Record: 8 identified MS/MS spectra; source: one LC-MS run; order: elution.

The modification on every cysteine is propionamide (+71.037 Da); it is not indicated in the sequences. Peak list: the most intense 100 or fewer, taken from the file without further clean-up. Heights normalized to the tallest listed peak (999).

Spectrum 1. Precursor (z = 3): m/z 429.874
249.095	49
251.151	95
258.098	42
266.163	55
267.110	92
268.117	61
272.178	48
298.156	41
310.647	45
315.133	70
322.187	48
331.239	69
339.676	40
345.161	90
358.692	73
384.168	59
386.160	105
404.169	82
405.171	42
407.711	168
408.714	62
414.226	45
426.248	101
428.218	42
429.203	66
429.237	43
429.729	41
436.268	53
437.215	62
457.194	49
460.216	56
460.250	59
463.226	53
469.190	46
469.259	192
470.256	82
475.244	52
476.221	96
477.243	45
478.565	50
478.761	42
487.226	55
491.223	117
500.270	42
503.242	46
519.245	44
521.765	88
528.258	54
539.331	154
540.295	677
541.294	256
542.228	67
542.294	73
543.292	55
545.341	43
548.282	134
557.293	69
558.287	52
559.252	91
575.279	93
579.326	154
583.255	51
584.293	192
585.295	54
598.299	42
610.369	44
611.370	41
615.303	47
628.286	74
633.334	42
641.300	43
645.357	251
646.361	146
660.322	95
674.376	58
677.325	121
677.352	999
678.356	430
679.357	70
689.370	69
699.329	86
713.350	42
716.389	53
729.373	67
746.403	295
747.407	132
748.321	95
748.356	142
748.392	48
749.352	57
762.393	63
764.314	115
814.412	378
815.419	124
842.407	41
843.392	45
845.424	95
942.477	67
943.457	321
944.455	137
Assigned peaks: y2 +FR 322.187 | y3 +F 469.259 | y4 +A 540.295 | y5 +H 677.352 | y6 +H 814.412 | y6^2 407.711 | y7 +E 943.457 | y8^2 +V 521.765 | y9^2 +A 557.293 | b3 +CAV 345.161 | b6 +EHH 748.321 | y5-NH3 660.322 | y7-H2O^2 463.226 | y9-H2O^2 548.282 | int EHH-H2O 386.160 | int EHH 404.169 | int AVEH 437.215 | int VEHH 503.242 | int EHH isotope 405.171 | y4 isotope 541.294 | y4 2nd isotope 542.294 | y4 3rd isotope 543.292 | y5 isotope 678.356 | y5 2nd isotope 679.357 | y6 isotope 815.419 | y7 isotope 944.455
Ranked matches: {"CAVEHHAFFR": "99%"}
Monoisotopic mass: 1286.5979 Da
Matched intensity: 47%
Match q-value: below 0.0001
Measured neutral mass: 1286.600 Da
Looks chimeric with: KAFPEHLYQR (3+, m/z 430.23): y4 579.326 | y5 716.389 | y6 845.424 | y7 942.477

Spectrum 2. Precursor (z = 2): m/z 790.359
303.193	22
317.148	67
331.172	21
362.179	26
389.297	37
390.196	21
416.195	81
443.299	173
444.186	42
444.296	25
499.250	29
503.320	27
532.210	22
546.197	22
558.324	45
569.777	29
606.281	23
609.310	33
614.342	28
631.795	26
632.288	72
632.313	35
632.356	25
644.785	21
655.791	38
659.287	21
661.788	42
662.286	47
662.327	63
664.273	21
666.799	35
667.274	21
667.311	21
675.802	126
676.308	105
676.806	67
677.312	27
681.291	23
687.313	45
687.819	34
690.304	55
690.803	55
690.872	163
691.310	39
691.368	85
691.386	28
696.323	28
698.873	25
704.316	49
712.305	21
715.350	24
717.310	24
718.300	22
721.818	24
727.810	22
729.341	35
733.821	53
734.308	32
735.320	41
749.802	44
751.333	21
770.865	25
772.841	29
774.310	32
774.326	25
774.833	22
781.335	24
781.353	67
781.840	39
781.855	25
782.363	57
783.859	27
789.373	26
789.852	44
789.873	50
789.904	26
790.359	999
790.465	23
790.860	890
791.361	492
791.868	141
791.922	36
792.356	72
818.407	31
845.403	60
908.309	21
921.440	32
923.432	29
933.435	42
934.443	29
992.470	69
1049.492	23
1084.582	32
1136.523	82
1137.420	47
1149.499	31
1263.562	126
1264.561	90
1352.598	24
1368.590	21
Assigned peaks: y4 443.299 | y5 +D 558.324 | y8 +GDD 845.403 | y9 +F 992.470 | y11 +PC 1263.562 | y11^2 632.288 | y12^2 +S 675.802 | b3 +TQS 317.148 | b6 +PCF 735.320 | b10 1137.420 | b13^2 +PAK 717.310 | y10-NH3 1149.499 | y12-H2O^2 666.799 | b6-NH3 718.300 | b7-H2O 774.326 | precursor-H2O^2 781.353 | precursor-NH3^2 781.840 | precursor^2 790.359 | y12^2 isotope 676.308 | y12^2 2nd isotope 676.806 | y12^2 3rd isotope 677.312 | precursor-H2O^2 isotope 781.855 | precursor^2 isotope 790.860 | precursor^2 2nd isotope 791.361 | precursor^2 3rd isotope 791.868 | y11 isotope 1264.561
Ranked matches: {"TQSPCFGDDDPAKK": "99%"}
Monoisotopic mass: 1578.6984 Da
Matched intensity: 60%
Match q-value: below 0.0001
Protein's organism: Homo sapiens
Measured neutral mass: 1578.703 Da

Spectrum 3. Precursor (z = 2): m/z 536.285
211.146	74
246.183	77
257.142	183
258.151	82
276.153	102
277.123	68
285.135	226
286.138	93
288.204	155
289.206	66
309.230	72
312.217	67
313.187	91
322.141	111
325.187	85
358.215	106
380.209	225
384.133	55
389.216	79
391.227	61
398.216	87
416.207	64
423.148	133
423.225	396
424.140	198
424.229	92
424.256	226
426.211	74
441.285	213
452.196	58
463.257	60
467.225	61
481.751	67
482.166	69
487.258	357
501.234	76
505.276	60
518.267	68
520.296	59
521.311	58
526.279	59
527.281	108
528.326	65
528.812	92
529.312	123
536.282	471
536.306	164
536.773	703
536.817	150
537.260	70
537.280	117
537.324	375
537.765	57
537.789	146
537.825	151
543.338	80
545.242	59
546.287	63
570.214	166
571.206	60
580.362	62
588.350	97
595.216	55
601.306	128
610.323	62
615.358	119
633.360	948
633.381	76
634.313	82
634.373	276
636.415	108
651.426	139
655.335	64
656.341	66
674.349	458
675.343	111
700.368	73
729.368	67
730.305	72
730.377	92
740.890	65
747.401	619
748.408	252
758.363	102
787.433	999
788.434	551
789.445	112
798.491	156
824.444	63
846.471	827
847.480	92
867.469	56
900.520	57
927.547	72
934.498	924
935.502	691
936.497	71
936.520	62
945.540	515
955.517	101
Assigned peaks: y2 +LR 288.204 | y4 +EE 546.287 | y5 +Q 674.349 | y6 +L 787.433 | y7 +F 934.498 | b2 +HF 285.135 | b3 +L 398.216 | b4 +Q 526.279 | y5-H2O 656.341 | b3-H2O 380.209 | a2 257.142 | precursor-H2O^2 527.281 | precursor^2 536.282 | int FLQ 389.216 | b2 isotope 286.138 | y2 isotope 289.206 | y6 isotope 788.434 | y7 isotope 935.502
Ranked matches: {"HFLQEELR": "99%"}
Monoisotopic mass: 1070.5509 Da
Matched intensity: 32%
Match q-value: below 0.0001
Protein's organism: Homo sapiens
Measured neutral mass: 1070.555 Da

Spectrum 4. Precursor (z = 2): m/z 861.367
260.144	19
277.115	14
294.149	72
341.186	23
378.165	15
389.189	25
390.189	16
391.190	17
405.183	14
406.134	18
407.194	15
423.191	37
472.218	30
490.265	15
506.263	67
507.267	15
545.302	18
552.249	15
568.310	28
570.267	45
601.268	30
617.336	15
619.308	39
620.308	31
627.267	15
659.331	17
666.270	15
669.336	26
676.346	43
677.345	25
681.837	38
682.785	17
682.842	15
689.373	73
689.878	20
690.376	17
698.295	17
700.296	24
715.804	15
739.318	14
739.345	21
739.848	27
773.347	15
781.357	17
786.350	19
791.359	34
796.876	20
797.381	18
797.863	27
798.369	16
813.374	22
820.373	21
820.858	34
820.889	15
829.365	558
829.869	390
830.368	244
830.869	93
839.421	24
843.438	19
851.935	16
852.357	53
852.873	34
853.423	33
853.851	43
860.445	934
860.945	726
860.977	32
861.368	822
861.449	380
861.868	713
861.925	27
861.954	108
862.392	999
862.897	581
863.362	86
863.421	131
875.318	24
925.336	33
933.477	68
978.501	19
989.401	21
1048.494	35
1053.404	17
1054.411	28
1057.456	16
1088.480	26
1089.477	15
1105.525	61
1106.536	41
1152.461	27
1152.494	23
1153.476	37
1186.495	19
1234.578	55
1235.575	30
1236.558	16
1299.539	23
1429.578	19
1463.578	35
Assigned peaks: y2 +M(+15.99)K 294.149 | y3 +E 423.191 | y4 +F 570.267 | y5 +V 669.336 | y8 +MEQ 1057.456 | y9 +E 1186.495 | b2 +KM 260.144 | b3 +E 389.189 | b7 925.336 | b8 +Q 1053.404 | b9 +V 1152.461 | b10 +F 1299.539 | y3-H2O 405.183 | y4-CH4SO 506.263 | y4-H2O 552.249 | b5-CH4SO 601.268 | b8-CH4SO 989.401 | b9-CH4SO 1088.480 | precursor-CH4SO^2 829.365 | precursor-H2O^2 852.357 | precursor^2 861.368 | y4-CH4SO isotope 507.267 | precursor-CH4SO^2 isotope 829.869 | precursor-CH4SO^2 2nd isotope 830.368 | precursor-CH4SO^2 3rd isotope 830.869 | precursor^2 isotope 861.868 | b9-CH4SO isotope 1089.477
Ranked matches: {"KMEM(+15.99)EMEQVFEM(+15.99)K": "85%"}
Monoisotopic mass: 1720.7180 Da
Matched intensity: 38%
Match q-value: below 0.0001
Protein's organism: Homo sapiens
Measured neutral mass: 1720.719 Da

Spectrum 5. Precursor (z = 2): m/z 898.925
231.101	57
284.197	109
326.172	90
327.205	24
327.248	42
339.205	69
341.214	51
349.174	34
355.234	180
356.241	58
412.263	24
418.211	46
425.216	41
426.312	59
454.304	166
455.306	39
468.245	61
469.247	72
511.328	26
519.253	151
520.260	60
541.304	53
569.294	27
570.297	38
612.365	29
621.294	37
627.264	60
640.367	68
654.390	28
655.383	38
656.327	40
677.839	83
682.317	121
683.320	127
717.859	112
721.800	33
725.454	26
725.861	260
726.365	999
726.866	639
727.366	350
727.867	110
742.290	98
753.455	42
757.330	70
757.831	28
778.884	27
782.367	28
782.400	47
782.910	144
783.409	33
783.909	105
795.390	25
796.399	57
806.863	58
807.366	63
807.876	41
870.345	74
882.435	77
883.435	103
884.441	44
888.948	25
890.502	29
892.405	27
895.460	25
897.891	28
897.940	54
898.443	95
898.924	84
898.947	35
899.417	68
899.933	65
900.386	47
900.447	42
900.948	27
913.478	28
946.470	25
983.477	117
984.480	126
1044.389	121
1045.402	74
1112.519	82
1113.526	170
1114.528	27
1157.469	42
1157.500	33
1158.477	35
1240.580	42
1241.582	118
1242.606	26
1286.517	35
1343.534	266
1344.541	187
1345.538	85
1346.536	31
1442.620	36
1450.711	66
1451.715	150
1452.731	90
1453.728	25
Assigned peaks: y3 +SDK 349.174 | y5 +YD 627.264 | y6 +D 742.290 | y7 +Q 870.345 | y8 +C 1044.389 | y9 +I 1157.469 | y10 +E 1286.517 | y11 +G 1343.534 | y12 +V 1442.620 | y12^2 721.800 | y13^2 +A 757.330 | y14^2 +V 806.863 | b3 +ALV 284.197 | b4 +A 355.234 | b5 +V 454.304 | b6 +G 511.328 | b7 +E 640.367 | b8 +I 753.455 | a8 725.454 | precursor^2 898.924 | int VAVG 327.205 | b4 isotope 356.241 | b5 isotope 455.306 | y13^2 isotope 757.831 | y14^2 isotope 807.366 | y9 isotope 1158.477 | y11 isotope 1344.541 | y11 2nd isotope 1345.538 | y11 3rd isotope 1346.536
Ranked matches: {"ALVAVGEICQDYDSDK": "99%"}
Monoisotopic mass: 1795.8298 Da
Matched intensity: 25%
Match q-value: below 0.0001
Protein's organism: Homo sapiens
Measured neutral mass: 1795.835 Da

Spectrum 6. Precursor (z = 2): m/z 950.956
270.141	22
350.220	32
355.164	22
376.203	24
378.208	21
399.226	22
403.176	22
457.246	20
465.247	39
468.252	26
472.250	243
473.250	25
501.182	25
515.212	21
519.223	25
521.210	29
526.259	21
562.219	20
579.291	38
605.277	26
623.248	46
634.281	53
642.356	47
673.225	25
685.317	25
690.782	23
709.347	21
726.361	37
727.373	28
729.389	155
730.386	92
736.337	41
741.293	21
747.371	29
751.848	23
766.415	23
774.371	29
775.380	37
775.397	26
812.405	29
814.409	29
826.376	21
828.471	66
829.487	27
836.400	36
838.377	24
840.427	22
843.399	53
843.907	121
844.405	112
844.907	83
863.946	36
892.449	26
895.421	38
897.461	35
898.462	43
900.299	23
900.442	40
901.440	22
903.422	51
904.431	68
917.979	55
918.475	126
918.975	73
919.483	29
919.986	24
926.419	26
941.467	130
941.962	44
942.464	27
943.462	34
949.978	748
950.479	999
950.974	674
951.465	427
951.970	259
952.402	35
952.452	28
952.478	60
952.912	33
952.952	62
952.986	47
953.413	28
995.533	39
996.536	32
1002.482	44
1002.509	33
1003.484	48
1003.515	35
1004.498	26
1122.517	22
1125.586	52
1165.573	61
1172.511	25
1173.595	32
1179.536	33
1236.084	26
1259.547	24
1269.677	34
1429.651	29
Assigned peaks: y4 472.250 | y6 +GL 642.356 | y7 +S 729.389 | y8 +V 828.471 | y9 +C 1002.509 | y10 +Y 1165.573 | y12^2 +CY 751.848 | b4 399.226 | b6 +CY 736.337 | b9 +YCV 1172.511 | b10 +S 1259.547 | b12 +GL 1429.651 | int CYY 501.182 | y4 isotope 473.250 | y7 isotope 730.386 | y9 isotope 1003.515
Ranked matches: {"ILGDCYYCVSGLPEAR": "99%"}
Monoisotopic mass: 1899.8859 Da
Matched intensity: 13%
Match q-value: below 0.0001
Measured neutral mass: 1899.897 Da

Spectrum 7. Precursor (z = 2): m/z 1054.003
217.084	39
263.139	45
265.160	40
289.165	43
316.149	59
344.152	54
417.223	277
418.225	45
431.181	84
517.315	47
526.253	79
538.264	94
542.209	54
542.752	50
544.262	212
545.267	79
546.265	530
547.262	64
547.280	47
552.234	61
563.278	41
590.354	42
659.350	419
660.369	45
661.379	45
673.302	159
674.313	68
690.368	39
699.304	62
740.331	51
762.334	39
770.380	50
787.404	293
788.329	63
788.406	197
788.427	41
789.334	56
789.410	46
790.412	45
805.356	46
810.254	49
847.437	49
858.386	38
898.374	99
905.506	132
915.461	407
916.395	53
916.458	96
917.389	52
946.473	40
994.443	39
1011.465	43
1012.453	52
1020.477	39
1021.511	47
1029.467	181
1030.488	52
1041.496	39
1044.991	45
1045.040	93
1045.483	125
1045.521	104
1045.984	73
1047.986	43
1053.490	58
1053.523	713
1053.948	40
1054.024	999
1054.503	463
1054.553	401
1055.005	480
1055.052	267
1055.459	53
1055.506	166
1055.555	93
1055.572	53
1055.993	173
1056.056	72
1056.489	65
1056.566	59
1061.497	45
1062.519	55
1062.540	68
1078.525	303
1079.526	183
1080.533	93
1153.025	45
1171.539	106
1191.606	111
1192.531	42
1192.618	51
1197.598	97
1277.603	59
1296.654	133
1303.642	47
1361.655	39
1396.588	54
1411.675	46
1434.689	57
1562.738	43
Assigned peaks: y2 +NR 289.165 | y3 +Q 417.223 | y4 +E 546.265 | y5 +L 659.350 | y6 +Q 787.404 | y7 +Q 915.461 | y8 +Y 1078.525 | y9 +L 1191.606 | y11 +DQ 1434.689 | b3 +SID 316.149 | b4 +D 431.181 | b5 +L 544.262 | b6 +E 673.302 | b7 +D 788.329 | b8 +Q 916.395 | b9 +L 1029.467 | b10 +Y 1192.531 | y6-NH3 770.380 | y8-NH3 1061.497 | b5-H2O 526.253 | b8-H2O 898.374 | b9-H2O 1011.465 | b9-NH3 1012.453 | precursor-H2O^2 1044.991 | precursor-NH3^2 1045.483 | y3 isotope 418.225 | b5 isotope 545.267 | y6 isotope 788.406 | b7 isotope 789.334 | y6 2nd isotope 789.410 | y6 3rd isotope 790.412 | y7 isotope 916.458 | precursor-NH3^2 isotope 1045.984 | y8 isotope 1079.526 | y8 2nd isotope 1080.533 | y9 isotope 1192.618
Ranked matches: {"SIDDLEDQLYQQLEQNR": "99%"}
Monoisotopic mass: 2105.9865 Da
Matched intensity: 41%
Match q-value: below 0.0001
Protein's organism: Homo sapiens
Measured neutral mass: 2105.991 Da

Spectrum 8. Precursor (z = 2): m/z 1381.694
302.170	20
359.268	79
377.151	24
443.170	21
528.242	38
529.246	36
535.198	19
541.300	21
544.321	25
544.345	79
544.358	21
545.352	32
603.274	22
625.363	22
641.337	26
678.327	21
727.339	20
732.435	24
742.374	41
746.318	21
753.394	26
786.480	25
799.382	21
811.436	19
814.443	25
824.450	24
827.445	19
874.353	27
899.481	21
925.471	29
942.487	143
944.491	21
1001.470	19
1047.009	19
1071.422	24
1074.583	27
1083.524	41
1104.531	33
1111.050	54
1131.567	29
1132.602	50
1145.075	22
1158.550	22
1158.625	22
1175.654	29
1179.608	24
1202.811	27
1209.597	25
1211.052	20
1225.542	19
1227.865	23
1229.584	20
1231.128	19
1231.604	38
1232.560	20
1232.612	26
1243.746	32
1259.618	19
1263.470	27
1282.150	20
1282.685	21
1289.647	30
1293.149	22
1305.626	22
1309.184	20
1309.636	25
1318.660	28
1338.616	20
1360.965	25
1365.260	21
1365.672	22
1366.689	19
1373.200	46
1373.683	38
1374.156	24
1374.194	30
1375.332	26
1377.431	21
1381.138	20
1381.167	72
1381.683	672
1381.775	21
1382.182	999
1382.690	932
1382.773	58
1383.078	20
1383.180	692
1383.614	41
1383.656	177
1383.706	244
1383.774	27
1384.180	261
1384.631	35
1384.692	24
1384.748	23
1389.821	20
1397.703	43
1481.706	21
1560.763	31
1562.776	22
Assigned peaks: y3 +LVK 359.268 | y5 +GQ 544.345 | y7 +EI 786.480 | y10 +SEE 1131.567 | y12 +YA 1365.672 | y22^2 1231.128 | b3 +TVT 302.170 | b8 827.445 | b9 +D 942.487 | b13 1397.703 | b14 +Y 1560.763 | b9-NH3 925.471 | precursor-NH3^2 1373.200 | y5 isotope 545.352
Ranked matches: {"TVTLQGNLDPCALYASEEEIGQLVK": "90%"}
Monoisotopic mass: 2761.3844 Da
Matched intensity: 9%
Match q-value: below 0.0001
Protein's organism: Homo sapiens
Measured neutral mass: 2761.373 Da

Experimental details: The sample under study is from Homo sapiens. Experimental condition: material: cerebral cortex; clinical group: chronic traumatic encephalopathy; extract: sarkosyl-insoluble fraction. Digestion: trypsin. Note that the instrument was timsTOF Pro.